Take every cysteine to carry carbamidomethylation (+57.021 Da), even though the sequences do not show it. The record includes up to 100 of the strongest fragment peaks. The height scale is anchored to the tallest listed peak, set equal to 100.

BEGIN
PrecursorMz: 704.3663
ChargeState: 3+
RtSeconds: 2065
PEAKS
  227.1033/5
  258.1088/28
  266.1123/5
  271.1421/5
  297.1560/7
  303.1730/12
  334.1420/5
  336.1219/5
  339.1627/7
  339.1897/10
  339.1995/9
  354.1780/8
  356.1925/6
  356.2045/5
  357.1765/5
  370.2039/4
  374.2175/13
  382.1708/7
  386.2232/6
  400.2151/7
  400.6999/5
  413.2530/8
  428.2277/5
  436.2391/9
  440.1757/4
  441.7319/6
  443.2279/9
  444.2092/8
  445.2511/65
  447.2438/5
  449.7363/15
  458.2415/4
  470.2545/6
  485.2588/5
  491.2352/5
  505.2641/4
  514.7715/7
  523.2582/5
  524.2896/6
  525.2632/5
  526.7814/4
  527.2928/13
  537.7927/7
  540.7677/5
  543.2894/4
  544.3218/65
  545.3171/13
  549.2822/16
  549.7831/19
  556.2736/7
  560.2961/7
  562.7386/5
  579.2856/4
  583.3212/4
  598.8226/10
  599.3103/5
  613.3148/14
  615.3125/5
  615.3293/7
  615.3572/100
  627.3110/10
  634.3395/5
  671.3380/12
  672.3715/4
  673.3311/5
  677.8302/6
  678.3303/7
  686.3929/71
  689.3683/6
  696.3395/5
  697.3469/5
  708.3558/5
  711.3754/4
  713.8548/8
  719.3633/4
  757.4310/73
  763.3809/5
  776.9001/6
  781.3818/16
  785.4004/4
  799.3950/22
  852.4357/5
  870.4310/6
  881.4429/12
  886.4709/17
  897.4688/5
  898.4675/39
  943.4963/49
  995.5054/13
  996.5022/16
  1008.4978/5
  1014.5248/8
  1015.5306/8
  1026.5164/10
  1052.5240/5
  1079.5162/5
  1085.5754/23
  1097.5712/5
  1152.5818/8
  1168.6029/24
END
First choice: AVGQSVEQVQAAGEAAAVAAQR (0.99)
PTMs: none
Formula: C87H147N29O32
Theoretical neutral mass: 2110.0767 Da
Intensity explained: 65%
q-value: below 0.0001
Source protein: Antifreeze protein, type I (BruAb1_1441, Q57C63)
Taxon: Brucella abortus
Precursor neutral mass: 2110.077 Da
Annotated peaks: 258.1088 -> internal EQ, 271.1421 -> internal QAA, 303.1730 -> y2, 339.1627 -> b4-NH3, 356.1925 -> b4, 356.2045 -> y3-H2O, 357.1765 -> internal VEQ, 374.2175 -> y3, 428.2277 -> y4-NH3, 443.2279 -> b5, 444.2092 -> internal QSVE, 445.2511 -> y4, 524.2896 -> b6-H2O, 525.2632 -> b6-NH3, 527.2928 -> y5-NH3, 543.2894 -> y12++, 544.3218 -> y5, 615.3572 -> y6, 671.3380 -> b7, 686.3929 -> y7, 757.4310 -> y8, 776.9001 -> y16-NH3++, 781.3818 -> b8-H2O, 785.4004 -> y16++, 799.3950 -> b8, 881.4429 -> b9-NH3, 886.4709 -> y9, 898.4675 -> b9, 943.4963 -> y10, 996.5022 -> y11-H2O, 1008.4978 -> b10-H2O, 1014.5248 -> y11, 1015.5306 -> y11 iso1, 1026.5164 -> b10, 1085.5754 -> y12, 1097.5712 -> b11, 1168.6029 -> b12

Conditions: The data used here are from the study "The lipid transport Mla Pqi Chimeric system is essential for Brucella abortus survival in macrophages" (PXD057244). The sample derives from Brucella abortus. The sample: material: cell lysate; extract: Strep-tag affinity pull-down of MpcA (MagStrep XT beads). Enzyme: trypsin. What were the spectra measured on? timsTOF Pro.